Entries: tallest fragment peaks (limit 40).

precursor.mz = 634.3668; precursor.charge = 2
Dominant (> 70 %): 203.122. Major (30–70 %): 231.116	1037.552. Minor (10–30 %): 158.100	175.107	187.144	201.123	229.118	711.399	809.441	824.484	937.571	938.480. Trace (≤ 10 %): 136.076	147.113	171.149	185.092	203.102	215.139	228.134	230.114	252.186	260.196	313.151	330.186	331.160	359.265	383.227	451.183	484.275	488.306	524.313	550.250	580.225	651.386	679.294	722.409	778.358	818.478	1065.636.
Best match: TTQIINITMTK[Label:2H(4)]
Conf.: near certain, 99%
Not ruled out: none close
Molecular formula: C54H94[2H]4N14O18S
Calculated mass: 1266.7155 Da
Precursor mass error: +2.8 ppm
Protein match: Nuclear mitotic apparatus protein 1 (NUMA1, Q14980)
Location: 1811-1821
Observed mass: 1266.719 Da
Order not fixed by the main ion series: N6-I7, T10-K11
Fragment ions: 175.107 a2 | 185.092 b2-H2O | 203.102 b2 | 252.186 y2 | 313.151 b3-H2O | 331.160 b3 | 383.227 y3 | 484.275 y4 | 524.313 y9-H2O 2+ | 711.399 y6 | 824.484 y7 | 937.571 y8 | 1065.636 y9

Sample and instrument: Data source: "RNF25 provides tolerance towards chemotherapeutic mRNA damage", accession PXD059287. The sample material stems from Homo sapiens. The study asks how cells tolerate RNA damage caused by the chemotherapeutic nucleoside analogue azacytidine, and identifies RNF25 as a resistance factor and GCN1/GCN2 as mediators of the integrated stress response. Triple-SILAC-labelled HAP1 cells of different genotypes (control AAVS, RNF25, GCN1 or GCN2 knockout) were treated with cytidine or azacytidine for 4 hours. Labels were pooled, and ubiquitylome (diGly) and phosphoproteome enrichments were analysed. Experimental condition: strain: HAP1; material: cells; dose: 5 µM; time: 4 hours; extract: diGly (ubiquitin remnant) peptide enrichment. Proteins were subjected to digestion with trypsin. Fragmentation: HCD; instrument: Q Exactive Plus.